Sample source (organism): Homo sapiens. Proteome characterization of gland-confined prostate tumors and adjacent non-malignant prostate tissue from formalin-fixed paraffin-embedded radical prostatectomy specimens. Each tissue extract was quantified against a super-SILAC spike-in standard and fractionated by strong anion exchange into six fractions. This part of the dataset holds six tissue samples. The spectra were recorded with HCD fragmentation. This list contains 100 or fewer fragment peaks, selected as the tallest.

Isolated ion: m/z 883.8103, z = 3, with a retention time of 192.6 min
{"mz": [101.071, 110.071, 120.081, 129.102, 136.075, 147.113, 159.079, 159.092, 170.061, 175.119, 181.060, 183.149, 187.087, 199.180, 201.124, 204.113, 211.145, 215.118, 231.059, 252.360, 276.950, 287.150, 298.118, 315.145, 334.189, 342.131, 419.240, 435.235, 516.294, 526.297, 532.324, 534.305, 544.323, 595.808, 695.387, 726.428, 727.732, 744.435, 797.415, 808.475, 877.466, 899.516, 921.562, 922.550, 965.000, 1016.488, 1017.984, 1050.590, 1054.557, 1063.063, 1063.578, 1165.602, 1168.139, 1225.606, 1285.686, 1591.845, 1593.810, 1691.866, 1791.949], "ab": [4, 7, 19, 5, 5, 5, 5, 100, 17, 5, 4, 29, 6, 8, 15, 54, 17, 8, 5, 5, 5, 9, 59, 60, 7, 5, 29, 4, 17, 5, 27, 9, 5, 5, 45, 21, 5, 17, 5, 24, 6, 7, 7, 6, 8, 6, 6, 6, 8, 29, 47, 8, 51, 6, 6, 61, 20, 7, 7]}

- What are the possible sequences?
  WQPIPVHTVPLSEDQ[+0.9840]LLYLPFR
Assignment confidence: 0.99

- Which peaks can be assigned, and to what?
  {"175.119": "y(1)", "419.240": "y(3)", "532.324": "y(4)", "695.387": "y(5)", "808.475": "y(6)", "921.562": "y(7)", "1050.590": "y(8)", "1591.845": "y(13)", "1791.949": "y(15)", "965.000": "y(16)(2+)", "1063.063": "y(18)(2+)", "1168.139": "y(20)(2+)", "315.145": "b(2)", "1054.557": "y(18)-17(2+)", "298.118": "b(2)-17", "287.150": "a(2)", "183.149": "int. PI-28", "201.124": "int. TV", "211.145": "int. PI", "334.189": "int. PVH", "435.235": "int. PVHT", "534.305": "int. PVHTV", "544.323": "int. PIPVH", "101.071": "immonium Q", "110.071": "immonium H", "120.081": "immonium F", "136.075": "immonium Y", "159.092": "immonium W"}

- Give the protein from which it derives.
  Prostatic acid phosphatase (ACP3, P15309), residues 138 to 159.